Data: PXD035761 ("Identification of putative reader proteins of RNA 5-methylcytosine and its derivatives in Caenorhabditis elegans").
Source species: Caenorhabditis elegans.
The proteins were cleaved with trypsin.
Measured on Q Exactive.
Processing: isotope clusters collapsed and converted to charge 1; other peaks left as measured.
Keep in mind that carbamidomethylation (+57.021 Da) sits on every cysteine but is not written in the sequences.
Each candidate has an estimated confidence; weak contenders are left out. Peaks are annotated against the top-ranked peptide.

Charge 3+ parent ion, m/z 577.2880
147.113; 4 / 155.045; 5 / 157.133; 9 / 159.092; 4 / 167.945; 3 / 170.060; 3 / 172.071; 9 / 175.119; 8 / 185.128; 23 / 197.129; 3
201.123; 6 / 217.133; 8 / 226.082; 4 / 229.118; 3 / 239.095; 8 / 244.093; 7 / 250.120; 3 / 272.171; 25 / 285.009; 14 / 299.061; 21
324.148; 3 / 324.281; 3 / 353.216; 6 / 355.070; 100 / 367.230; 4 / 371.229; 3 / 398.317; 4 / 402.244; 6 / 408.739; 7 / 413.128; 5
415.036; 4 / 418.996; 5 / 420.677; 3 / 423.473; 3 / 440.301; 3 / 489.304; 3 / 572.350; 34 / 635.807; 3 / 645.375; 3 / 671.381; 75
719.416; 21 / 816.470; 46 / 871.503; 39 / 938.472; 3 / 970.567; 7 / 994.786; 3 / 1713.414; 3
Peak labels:
| m/z | ion |
|---|---|
| 155.045 | b2-NH3 |
| 172.071 | b2 |
| 175.119 | y1 |
| 402.244 | y3 |
| 408.739 | y7++ |
| 413.128 | b4-NH3 |
| 572.350 | y5 |
| 719.416 | y6 |
| 816.470 | y7 |
Ranked matches:
1) GNEEIQDQPFGIQVR: highly likely, 90%
Modified residues: none
Formula: C74H116N22O26
Precursor mass error: -0.5 ppm
Backbone bonds with an ion: 6 of 14
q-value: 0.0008
Protein match: CBF1-interacting co-repressor CIR N-terminal domain-containing protein (cir-1, G5EBE3)
Species: Caenorhabditis elegans